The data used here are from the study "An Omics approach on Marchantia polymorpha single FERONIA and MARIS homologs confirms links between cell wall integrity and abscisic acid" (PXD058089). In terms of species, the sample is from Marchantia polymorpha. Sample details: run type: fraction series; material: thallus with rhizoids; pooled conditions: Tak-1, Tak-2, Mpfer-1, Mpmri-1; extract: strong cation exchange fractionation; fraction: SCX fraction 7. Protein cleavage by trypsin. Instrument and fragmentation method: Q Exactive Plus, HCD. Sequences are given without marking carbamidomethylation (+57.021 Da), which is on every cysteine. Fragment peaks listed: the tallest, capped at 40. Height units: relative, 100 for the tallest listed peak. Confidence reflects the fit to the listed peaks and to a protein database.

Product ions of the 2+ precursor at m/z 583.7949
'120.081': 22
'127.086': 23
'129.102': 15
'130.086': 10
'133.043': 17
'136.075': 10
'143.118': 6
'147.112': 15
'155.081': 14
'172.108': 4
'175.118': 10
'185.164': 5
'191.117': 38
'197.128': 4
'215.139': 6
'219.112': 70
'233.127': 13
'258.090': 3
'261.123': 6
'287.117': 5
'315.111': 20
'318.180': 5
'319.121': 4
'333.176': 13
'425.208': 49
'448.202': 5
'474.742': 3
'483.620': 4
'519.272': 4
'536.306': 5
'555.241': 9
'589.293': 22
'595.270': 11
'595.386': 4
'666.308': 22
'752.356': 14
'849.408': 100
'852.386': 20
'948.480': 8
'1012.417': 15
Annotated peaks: 175.118 y(1); 589.293 y(5); 752.356 y(6); 849.408 y(7); 425.208 y(7)++; 948.480 y(8); 474.742 y(8)++; 219.112 b(2); 318.180 b(3); 191.117 a(2); 197.128 int VP; 233.127 int PY-CO; 261.123 int PY; 120.081 F immonium; 136.075 Y immonium
Hits: {"AFVPYGEVER": "very strong, 99%"}
Monoisotopic mass: 1165.5768 Da
Precursor mass error: -1.3 ppm
Matched intensity: 59%
Backbone bonds with an ion: 5 of 9
Measured neutral mass: 1165.575 Da
Probably mixed in: GPCWAFDGEK (2+, m/z 583.75): 147.112 y(1); 155.081 b(2); 315.111 b(3); 333.176 y(3); 448.202 y(4); 595.270 y(5); 666.308 y(6); 852.386 y(7); 1012.417 y(8)